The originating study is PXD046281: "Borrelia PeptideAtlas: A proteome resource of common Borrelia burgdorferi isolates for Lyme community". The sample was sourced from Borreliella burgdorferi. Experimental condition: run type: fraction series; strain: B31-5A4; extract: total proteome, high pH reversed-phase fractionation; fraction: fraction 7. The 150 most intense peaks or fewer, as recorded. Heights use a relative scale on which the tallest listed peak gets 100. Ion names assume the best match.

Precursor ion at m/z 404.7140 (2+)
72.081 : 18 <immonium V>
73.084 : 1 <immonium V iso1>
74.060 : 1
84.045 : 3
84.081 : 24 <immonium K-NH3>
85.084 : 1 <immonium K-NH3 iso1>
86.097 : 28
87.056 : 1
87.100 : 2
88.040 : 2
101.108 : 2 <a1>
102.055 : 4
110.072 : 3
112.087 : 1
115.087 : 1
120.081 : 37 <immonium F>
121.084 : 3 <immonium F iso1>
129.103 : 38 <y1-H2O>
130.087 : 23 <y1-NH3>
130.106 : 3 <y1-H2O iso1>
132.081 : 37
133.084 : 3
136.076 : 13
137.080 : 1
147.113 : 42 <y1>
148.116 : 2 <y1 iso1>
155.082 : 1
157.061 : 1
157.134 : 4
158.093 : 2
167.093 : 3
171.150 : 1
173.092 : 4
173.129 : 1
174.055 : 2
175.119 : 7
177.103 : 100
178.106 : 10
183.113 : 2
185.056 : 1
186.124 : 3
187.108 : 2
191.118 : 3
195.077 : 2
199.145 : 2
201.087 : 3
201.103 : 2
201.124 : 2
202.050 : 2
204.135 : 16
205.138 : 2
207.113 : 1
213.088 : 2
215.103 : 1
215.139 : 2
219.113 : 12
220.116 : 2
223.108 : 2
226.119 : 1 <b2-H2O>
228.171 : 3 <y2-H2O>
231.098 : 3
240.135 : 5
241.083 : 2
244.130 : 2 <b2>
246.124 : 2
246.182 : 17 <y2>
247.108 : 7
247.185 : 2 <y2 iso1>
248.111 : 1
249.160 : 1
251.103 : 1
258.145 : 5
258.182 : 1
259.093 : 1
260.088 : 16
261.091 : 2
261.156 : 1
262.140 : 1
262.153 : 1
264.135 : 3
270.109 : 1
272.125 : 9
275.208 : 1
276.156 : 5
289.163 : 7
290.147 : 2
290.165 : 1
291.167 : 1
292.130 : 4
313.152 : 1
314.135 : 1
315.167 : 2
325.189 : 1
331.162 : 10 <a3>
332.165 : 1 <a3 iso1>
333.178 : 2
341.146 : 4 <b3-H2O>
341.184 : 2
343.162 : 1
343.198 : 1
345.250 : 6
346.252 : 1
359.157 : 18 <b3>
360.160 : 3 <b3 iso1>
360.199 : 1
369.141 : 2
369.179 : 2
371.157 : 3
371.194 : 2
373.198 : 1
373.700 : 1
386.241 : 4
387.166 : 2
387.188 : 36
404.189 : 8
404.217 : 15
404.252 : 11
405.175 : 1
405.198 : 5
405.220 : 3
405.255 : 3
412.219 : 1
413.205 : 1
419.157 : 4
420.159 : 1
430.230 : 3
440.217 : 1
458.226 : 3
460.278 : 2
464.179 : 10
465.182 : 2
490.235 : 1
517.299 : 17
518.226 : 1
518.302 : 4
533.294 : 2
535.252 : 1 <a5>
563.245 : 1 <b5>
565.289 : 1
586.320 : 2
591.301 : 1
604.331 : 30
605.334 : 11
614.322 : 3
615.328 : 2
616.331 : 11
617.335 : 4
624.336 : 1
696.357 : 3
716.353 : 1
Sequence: KN(+0.98)N(+0.98)FGVK [almost certain]
Mods: deamidation on N2 and deamidation on N3
Chemical formula: C36H57N9O12
Share of listed intensity explained: 29%
Bonds covered: 4 of 6
Measured neutral mass: 807.413 Da